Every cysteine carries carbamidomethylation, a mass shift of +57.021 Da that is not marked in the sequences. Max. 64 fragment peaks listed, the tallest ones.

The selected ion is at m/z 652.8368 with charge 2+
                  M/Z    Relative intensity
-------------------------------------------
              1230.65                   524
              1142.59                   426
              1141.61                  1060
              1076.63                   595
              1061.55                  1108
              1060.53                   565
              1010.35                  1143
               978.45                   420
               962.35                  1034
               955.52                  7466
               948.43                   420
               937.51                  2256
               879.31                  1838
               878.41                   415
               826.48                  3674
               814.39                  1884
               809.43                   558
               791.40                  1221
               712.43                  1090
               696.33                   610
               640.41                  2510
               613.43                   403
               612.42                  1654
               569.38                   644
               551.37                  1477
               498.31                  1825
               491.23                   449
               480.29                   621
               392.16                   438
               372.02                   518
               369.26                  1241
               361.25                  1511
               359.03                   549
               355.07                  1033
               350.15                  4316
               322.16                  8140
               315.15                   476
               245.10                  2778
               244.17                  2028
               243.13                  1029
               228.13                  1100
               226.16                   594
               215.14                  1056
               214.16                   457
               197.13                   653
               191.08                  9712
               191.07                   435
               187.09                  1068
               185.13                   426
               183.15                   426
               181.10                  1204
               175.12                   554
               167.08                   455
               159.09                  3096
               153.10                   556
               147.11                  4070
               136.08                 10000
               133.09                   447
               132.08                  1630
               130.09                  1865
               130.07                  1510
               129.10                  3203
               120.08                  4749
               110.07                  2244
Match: YWENTLHTLK
Chance of being right: 99%
Calculated mass: 1303.6561 Da; Explained intensity: 51%; From protein: Nuclear pore complex protein Nup107 (NUP107, P57740); Precursor neutral mass: 1303.659 Da; Order not fixed by the main ion series: T5-L6, T8-L9
Labelled peaks:
ion	m/z
immonium Y	136.08
a(2)+	322.16
y(8)+	955.52
b(2)+	350.15
y(1)+	147.11
y(7)+	826.48
y(1)-H2O+	129.10
immonium W	159.09
y(8)-H2O+	937.51
immonium H	110.07
y(1)-NH3+	130.09
y(4)+	498.31
y(3)+	361.25
y(6)+	712.43
y(9)+	1141.61
internal-TL	215.14
internal-TL-H2O	197.13
y(4)-H2O+	480.29

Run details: Sample organism: Homo sapiens. Fragmented by HCD.